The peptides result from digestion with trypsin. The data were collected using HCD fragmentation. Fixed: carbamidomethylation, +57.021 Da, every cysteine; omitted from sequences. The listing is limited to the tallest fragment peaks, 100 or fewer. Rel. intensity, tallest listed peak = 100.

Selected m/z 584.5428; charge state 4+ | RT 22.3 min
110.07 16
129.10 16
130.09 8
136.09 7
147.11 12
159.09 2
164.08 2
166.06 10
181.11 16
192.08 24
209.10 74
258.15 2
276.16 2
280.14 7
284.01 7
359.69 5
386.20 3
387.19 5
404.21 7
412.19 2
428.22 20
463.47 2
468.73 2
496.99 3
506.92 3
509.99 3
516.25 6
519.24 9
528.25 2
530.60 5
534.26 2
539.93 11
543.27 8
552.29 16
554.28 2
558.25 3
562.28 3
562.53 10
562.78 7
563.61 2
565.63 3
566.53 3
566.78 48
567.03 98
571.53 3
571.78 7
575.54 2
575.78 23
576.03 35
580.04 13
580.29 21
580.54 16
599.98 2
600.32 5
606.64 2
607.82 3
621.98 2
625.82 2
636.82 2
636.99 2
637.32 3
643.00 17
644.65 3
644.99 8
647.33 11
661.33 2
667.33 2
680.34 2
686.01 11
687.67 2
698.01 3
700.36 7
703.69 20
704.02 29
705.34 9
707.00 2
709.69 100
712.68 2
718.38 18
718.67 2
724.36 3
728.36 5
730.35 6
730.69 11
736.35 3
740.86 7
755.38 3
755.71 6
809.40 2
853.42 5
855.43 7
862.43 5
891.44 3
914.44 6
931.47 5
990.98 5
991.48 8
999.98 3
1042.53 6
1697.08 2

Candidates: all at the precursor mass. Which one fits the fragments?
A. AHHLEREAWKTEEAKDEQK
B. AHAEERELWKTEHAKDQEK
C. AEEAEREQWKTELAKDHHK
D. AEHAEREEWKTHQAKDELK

B, namely AHAEERELWKTEHAKDQEK.

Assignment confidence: 99%
Explained peaks: 147.11 [y1], 276.16 [y2], 404.21 [y3], 519.24 [y4], 647.33 [y5], 718.38 [y6], 359.69 [y6++], 855.43 [y7], 428.22 [y7++], 543.27 [y9++], 700.36 [y11++], 599.98 [y14+++], 643.00 [y15+++], 686.01 [y16+++], 709.69 [y17+++], 755.38 [y18+++], 566.78 [y18++++], 209.10 [b2], 280.14 [b3], 412.19 [b7++], 468.73 [b8++], 625.82 [b10++], 740.86 [b12++], 809.40 [b13++], 539.93 [b13+++], 563.61 [b14+++], 644.65 [b16+++], 730.35 [b18+++], 129.10 [y1-H2O], 130.09 [y1-NH3], 258.15 [y2-H2O], 386.20 [y3-H2O], 387.19 [y3-NH3], 534.26 [y9-H2O++], 667.33 [b11-H2O++], 181.11 [a2], 580.04 [precursor-H2O++++], 580.29 [precursor-NH3++++], 110.07 [imm(H)], 159.09 [imm(W)], 567.03 [y18++++ M+1], 580.54 [precursor-NH3++++ M+1], 730.69 [b18+++ M+1], 755.71 [y18+++ M+1]